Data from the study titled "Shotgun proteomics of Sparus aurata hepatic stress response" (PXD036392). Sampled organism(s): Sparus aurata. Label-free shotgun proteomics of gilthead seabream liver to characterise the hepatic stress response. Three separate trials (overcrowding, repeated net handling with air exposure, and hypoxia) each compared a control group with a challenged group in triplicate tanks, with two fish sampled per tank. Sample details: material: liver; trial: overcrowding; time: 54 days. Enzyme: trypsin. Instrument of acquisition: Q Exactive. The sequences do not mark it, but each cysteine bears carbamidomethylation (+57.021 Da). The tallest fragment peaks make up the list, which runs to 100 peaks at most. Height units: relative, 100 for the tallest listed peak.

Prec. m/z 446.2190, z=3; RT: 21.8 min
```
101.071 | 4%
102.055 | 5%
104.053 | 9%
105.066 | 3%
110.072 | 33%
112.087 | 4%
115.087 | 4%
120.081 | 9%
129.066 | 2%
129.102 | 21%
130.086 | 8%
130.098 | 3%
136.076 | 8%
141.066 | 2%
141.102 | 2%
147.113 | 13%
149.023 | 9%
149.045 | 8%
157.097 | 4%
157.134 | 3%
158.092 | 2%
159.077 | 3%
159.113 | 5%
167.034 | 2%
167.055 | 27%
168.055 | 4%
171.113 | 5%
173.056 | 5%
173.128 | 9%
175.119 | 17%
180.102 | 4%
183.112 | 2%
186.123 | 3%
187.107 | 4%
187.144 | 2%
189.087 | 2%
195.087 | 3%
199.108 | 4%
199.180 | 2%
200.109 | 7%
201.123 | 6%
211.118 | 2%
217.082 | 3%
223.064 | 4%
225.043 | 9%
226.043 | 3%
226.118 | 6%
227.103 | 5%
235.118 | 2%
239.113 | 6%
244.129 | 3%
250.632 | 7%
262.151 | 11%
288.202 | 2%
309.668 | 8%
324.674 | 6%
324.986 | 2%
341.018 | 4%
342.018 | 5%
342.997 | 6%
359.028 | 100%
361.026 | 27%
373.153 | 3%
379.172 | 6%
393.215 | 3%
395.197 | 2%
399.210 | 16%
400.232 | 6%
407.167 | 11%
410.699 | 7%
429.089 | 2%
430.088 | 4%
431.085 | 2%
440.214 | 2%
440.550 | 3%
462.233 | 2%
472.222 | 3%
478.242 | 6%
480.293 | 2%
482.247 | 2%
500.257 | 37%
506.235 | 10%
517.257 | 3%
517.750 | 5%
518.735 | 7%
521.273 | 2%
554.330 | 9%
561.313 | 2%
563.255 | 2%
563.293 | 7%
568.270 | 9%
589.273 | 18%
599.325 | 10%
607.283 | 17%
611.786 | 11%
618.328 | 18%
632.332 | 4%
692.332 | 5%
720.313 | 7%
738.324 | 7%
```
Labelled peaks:
m/z 175.119: y1
m/z 262.151: y2
m/z 399.210: y3
m/z 200.109: y3^2
m/z 500.257: y4
m/z 250.632: y4^2
m/z 599.325: y5
m/z 407.167: b4
m/z 506.235: b5
m/z 607.283: b6
m/z 738.324: b7
m/z 158.092: y1-NH3
m/z 482.247: y4-H2O
m/z 589.273: b6-H2O
m/z 720.313: b7-H2O
m/z 141.066: a2
m/z 379.172: a4
m/z 478.242: a5
m/z 440.214: precursor-H2O^3
m/z 101.071: imm(Q)
m/z 104.053: imm(M)
m/z 110.072: imm(H)
m/z 112.087: imm(R-NH3)
m/z 440.550: precursor-H2O^3 M+1
Peptide call: (pyro)-QGTHVTMVTHSR
ID confidence: 0.99
Theoretical neutral mass: 1335.6354 Da; Mass error: -0.1 ppm; Matched intensity: 32%; Bonds covered: 8 of 11; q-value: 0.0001; Protein: Pyruvate dehydrogenase E1 component subunit beta (PDHB, A0A671XX00); Protein positions: 316-327; Organism: Sparus aurata; Order not fixed by the main ion series: Q1-H4